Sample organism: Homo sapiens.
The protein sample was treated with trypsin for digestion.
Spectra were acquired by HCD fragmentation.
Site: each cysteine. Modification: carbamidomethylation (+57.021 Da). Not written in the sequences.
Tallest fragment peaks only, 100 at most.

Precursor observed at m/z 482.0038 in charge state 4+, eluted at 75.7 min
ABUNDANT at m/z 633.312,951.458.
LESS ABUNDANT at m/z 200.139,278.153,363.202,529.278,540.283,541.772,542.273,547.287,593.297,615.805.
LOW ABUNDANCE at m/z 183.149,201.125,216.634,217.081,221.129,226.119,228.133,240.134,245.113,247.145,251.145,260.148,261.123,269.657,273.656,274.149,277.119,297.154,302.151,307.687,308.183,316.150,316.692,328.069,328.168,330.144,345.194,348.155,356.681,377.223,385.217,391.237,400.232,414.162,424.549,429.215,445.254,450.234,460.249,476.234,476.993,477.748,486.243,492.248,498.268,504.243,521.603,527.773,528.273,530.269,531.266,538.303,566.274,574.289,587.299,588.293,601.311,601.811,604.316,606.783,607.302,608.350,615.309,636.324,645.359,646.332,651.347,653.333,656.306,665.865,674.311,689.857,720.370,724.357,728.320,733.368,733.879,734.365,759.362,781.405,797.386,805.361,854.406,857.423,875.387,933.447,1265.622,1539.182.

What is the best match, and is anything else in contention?
1) AKYPSLGQ[Deamidated]KPGGSDFLMK 0.99

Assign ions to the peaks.
b2+ 200.139, int. SL 201.125, y2-NH3+ 261.123, y4++ 269.657, b5++ 274.149, y2+ 278.153, int. YPS-H2O 330.144, b3-H2O+ 345.194, int. YPS 348.155, b3+ 363.202, y3+ 391.237, int. PGGSD 414.162, b4+ 460.249, y9++ 476.234, parent-NH3++++ 477.748, y15+++ 521.603, b5-H2O+ 529.278, b5-NH3+ 530.269, y4+ 538.303, y10++ 540.283, b5+ 547.287, y12++ 633.312, y5+ 653.333, y13++ 689.857, y14-H2O++ 724.357, y14++ 733.368, b15-NH3++ 759.362, y7+ 797.386, y8+ 854.406, y9-H2O+ 933.447, y9+ 951.458, y12+ 1265.622

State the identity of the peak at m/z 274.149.
m/z 274.149 corresponds to b5++, i.e. the first 5 residues (AKYPS), charge 2+.